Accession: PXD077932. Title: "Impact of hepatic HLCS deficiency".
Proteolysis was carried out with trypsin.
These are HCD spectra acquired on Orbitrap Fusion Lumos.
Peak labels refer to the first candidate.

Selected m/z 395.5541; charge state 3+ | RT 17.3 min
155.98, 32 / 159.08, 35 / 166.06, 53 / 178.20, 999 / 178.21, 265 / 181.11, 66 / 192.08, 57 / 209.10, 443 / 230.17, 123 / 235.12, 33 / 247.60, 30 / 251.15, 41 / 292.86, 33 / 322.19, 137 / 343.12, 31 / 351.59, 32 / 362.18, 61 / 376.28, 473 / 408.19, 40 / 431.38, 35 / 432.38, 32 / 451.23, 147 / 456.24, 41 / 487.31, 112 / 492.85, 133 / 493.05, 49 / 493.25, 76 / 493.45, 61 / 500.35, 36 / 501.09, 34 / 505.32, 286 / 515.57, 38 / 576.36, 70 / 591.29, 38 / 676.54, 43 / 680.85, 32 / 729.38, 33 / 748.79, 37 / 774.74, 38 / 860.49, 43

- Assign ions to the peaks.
  159.08 internal-AS | 181.11 a(2) | 209.10 b(2) | 230.17 whole tag | 251.15 internal-HL | 322.19 b(3) | 376.28 y(1) | 451.23 b(4) | 487.31 y(2)-18 | 505.32 y(2) | 576.36 y(3) | 591.29 b(6)-18

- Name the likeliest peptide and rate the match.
  AHLEASAEK(+229.16) - firm, 99%

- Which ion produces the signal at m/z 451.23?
  That peak, m/z 451.23, is b(4): the first 4 residues (AHLE), charge 1+.

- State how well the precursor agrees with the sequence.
  That is an error of +0.4 ppm, since the calculated m/z is 395.5539.

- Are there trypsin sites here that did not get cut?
  None.